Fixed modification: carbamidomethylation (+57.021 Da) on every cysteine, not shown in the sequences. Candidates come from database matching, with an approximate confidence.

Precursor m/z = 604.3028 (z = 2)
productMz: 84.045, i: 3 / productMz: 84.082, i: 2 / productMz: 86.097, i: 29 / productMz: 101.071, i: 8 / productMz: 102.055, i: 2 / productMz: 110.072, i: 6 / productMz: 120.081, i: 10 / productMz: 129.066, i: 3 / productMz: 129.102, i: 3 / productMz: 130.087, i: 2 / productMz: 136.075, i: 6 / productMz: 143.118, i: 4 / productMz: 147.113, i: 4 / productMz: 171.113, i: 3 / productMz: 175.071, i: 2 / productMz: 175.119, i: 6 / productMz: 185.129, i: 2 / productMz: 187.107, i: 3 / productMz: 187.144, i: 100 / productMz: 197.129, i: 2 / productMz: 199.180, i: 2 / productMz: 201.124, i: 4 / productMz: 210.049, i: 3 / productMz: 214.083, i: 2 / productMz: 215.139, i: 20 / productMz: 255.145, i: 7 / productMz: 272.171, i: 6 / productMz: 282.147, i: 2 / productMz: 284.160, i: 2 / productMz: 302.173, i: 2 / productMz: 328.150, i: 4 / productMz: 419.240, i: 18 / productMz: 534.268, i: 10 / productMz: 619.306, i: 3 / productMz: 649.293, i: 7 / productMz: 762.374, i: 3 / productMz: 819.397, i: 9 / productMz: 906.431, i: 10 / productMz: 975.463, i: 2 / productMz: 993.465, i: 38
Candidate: TLSSGLDDFPR (0.99)
Precursor error: +2.5 ppm
Matched intensity: 83%
Cleavages seen: 9 of 10
Protein: Mannosyl-oligosaccharide glucosidase (mogs-1, Q19426)
Position in protein: 528-538
Organism: Caenorhabditis elegans
Observed mass: 1206.591 Da
Order not fixed by the main ion series: T1-L2
Identified fragments:
| m/z | ion |
|---|---|
| 187.144 | a2 |
| 993.465 | y9 |
| 86.097 | L/I immonium |
| 215.139 | b2 |
| 419.240 | y3 |
| 120.081 | F immonium |
| 906.431 | y8 |
| 534.268 | y4 |
| 819.397 | y7 |
| 649.293 | y5 |
| 255.145 | y2-NH3 |
| 272.171 | y2 |
| 175.119 | y1 |
| 143.118 | GL-CO internal |
| 201.124 | LS internal |
| 762.374 | y6 |
| 171.113 | GL internal |
| 175.071 | SS internal |
| 302.173 | b3 |
| 975.463 | y9-H2O |
| 284.160 | b3-H2O |
| 197.129 | b2-H2O |

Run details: The study covers Caenorhabditis elegans and Homo sapiens. Protease: trypsin. Fragmentation was carried out by HCD, with Q Exactive HF as the instrument.